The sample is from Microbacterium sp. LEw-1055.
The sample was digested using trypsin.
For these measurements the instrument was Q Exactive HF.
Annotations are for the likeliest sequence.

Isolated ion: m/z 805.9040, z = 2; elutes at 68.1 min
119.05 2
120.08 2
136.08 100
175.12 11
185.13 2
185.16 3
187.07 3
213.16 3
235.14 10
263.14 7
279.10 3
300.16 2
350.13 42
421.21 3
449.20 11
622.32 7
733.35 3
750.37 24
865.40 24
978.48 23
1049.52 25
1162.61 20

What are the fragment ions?
y1 +R: 175.12
y6: 622.32
y7 +Q: 750.37
y8 +D: 865.40
y9 +I: 978.48
y10 +A: 1049.52
y11 +L: 1162.61
b2 +AD: 187.07
b3 +Y: 350.13
b4 +V: 449.20
y7-NH3: 733.35
a4: 421.21
internal LA: 185.13
internal VL-CO: 185.16
internal VL: 213.16
internal YV-CO: 235.14
internal YV: 263.14
internal DY: 279.10
internal AID: 300.16
Y immonium: 136.08

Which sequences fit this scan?
ADYVLAIDQGTTSTR, probability 99%